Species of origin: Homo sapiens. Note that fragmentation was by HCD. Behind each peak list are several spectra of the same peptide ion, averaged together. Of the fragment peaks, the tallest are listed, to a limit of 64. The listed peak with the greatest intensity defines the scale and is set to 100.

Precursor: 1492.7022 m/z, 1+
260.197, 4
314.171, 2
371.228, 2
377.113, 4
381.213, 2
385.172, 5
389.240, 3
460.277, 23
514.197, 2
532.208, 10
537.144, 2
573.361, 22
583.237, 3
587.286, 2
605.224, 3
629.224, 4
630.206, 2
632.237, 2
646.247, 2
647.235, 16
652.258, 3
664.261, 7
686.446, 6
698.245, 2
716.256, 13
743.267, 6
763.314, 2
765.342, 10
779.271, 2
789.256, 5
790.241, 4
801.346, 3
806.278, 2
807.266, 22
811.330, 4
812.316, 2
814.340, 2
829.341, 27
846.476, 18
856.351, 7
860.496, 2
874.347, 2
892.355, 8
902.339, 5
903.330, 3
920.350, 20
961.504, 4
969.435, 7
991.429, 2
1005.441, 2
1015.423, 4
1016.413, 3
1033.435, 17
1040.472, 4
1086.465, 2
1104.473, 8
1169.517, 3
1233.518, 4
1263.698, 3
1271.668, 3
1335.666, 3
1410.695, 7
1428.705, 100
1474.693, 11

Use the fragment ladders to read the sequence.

The 1+ precursor ion, m/z 1492.7022, has neutral mass 1491.695 Da.

y ladder, read from the C-terminal end, beginning with water plus a proton (19.018):
y2 260.197: +241.179 = a gap, perhaps K + L/I
y3 389.240: +129.043 = E
y4 460.277: +71.037 = A
y5 573.361: +113.084 = L/I
y6 686.446: +113.085 = L/I
y 846.476: +160.030 = a gap, perhaps C + G
y 961.504: +115.028 = D
y 1335.666: +374.162 = an unresolved gap
From the last y ion to the intact peptide (MH+): 157.04 = D with the terminal +42.01

The b-ion series, read from the N-terminus, with a start of 1.007 (one proton):
b 385.172: +384.165 = an unresolved gap
b 532.208: +147.036 = M(+15.99)
b 647.235: +115.027 = D
b 807.266: +160.031 = a gap, perhaps C + G
b 920.350: +113.084 = L/I
b 1033.435: +113.085 = L/I
b 1104.473: +71.038 = A
b 1233.518: +129.045 = E
Between the last b ion and the whole peptide (MH+ - H2O): 241.17 = a gap, perhaps K + L/I

b 385.172 plus y 1335.666 differs from the neutral mass plus two protons by 227.13 = a gap, perhaps A + R, or L/I + N, or Q + V

The steps fix [Acetyl]-D[227.13]M[Oxidation]D[160.031]LLAE[241.179], where a mass stands for residues that they leave open. Read L as L or I.

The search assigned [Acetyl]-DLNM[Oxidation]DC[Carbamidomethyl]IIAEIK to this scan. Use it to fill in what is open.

LN accounts for the 227.13 gap (calc. 227.127).
C[Carbamidomethyl] accounts for the 160.031 gap (calc. 160.031).
IK accounts for the 241.179 gap (calc. 241.179).
The peptide's calculated mass is 1491.695 Da.

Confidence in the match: 99%
Fragment matches:
260.197  y2
314.171  int. IAE
371.228  y3-H2O
377.113  int. NM[Oxidation]D
385.172  b3
389.240  y3
460.277  y4
532.208  b4
537.144  int. NM[Oxidation]DC[Carbamidomethyl]
573.361  y5
583.237  b5-CH4SO
647.235  b5
686.446  y6
743.267  b6-CH4SO
779.271  a6
789.256  b6-H2O
790.241  b6-NH3
807.266  b6
846.476  y7
856.351  b7-CH4SO
892.355  a7
902.339  b7-H2O
903.330  b7-NH3
920.350  b7
961.504  y8
969.435  b8-CH4SO
1005.441  a8
1015.423  b8-H2O
1016.413  b8-NH3
1033.435  b8
1040.472  b9-CH4SO
1086.465  b9-H2O
1104.473  b9
1169.517  b10-CH4SO
1233.518  b10
1271.668  y11-CH4SO
1335.666  y11
1428.705  prec-CH4SO
1474.693  prec-H2O